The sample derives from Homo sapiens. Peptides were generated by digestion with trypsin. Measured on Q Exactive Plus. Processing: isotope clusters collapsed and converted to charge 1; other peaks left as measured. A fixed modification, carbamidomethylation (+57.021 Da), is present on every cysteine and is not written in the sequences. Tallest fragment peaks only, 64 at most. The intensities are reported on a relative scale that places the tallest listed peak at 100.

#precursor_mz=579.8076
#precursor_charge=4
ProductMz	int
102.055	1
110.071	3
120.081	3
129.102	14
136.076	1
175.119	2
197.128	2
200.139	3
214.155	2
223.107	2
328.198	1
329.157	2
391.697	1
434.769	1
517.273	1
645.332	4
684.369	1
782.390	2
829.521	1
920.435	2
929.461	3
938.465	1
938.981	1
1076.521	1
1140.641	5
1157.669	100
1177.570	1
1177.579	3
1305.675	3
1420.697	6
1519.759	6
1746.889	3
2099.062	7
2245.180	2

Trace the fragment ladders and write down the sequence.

The 4+ precursor ion, m/z 579.8076, has neutral mass 2315.201 Da.

We read the y series from the C-terminus, starting from water plus a proton (19.018):
y1 175.119: +156.101 = R
y(n) 517.273: +342.154 = an unassigned stretch
y(n) 645.332: +128.059 = Q
y(n) 782.390: +137.058 = H
y(n) 929.461: +147.071 = F
y(n) 1076.521: +147.060 = F
y(n) 1177.579: +101.058 = T
y(n) 1305.675: +128.096 = K
y(n) 1420.697: +115.022 = D
y(n) 1519.759: +99.062 = V
y(n) 1746.889: +227.130 = possibly A + R, or L/I + N, or Q + V (order not shown)
y(n) 2245.180: +498.291 = an unassigned stretch
Difference between MH+ and the last y ion: 71.03 = A

b ions: N-terminus first, starting mass one proton (1.007):
b2 200.139: +199.132 = possibly A + K (order not shown)
b3 328.198: +128.059 = Q
b(n) 684.369: +356.171 = an unassigned stretch

Across the two ladders, b 200.139 to the complement of y 2245.180: 128.10 = K
Across the two ladders, b 328.198 to the complement of y 1746.889: 242.13 = possibly E + L/I, or K + N (order not shown)
Across the two ladders, b 684.369 to the complement of y 1746.889: 114.04 = N
Across the two ladders, b 684.369 to the complement of y 1519.759: 113.09 = L/I

Together the steps give AKQ{242.13}NLVDKTFFHQ{342.154}R, with each open stretch written as its mass. Leu and Ile weigh the same, so both are written L.

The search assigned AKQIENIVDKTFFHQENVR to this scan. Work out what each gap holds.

IE accounts for the 242.13 gap (calc. 242.127).
ENV accounts for the 342.154 gap (calc. 342.154).
Its calculated mass is 2315.202 Da, and the precursor gives 2315.201.

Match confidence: high, 99%
Ion assignments:
102.055  E immonium
110.071  H immonium
120.081  F immonium
175.119  y(1)
200.139  b(2)
328.198  b(3)
391.697  y(6)++
517.273  y(4)
645.332  y(5)
684.369  b(6)
782.390  y(6)
929.461  y(7)
938.465  y(15)++
1076.521  y(8)
1177.579  y(9)
1305.675  y(10)
1420.697  y(11)
1519.759  y(12)
1746.889  y(14)
2099.062  y(17)-H2O
2245.180  y(18)